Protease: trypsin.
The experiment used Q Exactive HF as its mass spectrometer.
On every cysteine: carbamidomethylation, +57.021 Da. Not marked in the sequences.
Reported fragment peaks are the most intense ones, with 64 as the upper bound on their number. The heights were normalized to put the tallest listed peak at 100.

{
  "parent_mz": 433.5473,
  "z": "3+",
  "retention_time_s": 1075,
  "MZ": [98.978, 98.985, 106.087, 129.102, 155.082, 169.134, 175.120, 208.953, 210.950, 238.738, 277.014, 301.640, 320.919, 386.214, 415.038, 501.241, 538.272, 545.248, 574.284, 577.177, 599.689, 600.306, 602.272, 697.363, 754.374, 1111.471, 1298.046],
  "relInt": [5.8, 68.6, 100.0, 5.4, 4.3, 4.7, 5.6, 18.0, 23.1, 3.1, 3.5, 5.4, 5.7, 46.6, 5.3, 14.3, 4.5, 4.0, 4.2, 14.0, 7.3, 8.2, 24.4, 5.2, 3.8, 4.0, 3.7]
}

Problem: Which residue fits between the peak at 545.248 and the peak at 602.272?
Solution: A difference of 57.024 is observed; it matches glycine (G), residue mass 57.021.

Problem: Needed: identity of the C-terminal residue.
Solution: Arginine, symbol R.

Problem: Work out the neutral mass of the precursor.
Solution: Neutral mass: 1297.620 Da; formula: (m/z − 1.00728) × 3.

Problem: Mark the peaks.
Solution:
y(3): 386.214
b(6): 602.272
y(4): 501.241
y(5): 600.306
y(1): 175.120
b(6)(2+): 301.640
y(6): 697.363
b(6)-64: 538.272
b(5): 545.248

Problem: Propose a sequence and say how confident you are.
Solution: RPGSM(+15.99)GPVDPNR (confidence 0.99)